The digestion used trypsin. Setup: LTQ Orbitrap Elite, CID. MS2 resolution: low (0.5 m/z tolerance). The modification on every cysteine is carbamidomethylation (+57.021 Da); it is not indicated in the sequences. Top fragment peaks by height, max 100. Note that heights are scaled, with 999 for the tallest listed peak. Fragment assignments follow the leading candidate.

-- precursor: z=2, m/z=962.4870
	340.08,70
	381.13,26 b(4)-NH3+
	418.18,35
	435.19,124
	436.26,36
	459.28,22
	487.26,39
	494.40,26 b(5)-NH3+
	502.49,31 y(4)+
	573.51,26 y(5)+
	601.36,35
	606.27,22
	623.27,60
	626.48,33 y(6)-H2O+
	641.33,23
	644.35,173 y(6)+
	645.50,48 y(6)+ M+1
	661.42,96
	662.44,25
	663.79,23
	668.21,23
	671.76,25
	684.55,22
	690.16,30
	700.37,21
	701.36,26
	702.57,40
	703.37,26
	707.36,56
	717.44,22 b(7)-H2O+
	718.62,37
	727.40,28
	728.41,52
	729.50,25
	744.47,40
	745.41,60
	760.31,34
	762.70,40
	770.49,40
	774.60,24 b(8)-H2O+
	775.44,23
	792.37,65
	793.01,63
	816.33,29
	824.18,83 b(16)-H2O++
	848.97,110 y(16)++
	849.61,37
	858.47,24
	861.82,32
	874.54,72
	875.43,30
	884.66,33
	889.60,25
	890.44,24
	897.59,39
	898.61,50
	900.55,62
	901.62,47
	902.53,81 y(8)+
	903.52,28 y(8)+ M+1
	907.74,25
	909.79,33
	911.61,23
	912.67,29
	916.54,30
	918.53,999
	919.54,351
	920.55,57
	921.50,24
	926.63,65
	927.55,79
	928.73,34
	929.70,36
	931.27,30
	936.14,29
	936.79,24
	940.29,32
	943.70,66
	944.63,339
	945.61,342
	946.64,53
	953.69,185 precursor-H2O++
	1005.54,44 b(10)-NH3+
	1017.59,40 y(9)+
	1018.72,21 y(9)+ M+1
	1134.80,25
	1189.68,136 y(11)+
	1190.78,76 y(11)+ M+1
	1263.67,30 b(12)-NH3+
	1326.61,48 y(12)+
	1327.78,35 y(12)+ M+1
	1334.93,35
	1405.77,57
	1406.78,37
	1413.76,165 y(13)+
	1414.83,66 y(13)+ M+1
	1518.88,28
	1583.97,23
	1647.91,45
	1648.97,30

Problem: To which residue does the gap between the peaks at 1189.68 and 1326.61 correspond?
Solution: Observed difference: 136.93. Matching residue: histidine (H). Residue mass: 137.06.

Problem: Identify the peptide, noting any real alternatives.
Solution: QVIGISHGDDEEAALELK
Chance of being right: 99%

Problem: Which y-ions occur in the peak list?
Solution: y4, y5, y6, y8, y9, y11, y12, y13 and y16.

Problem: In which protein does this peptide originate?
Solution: DegV family protein with EDD domain (HNR31_001663, A0A7V9Z6C9), residues 229 to 246.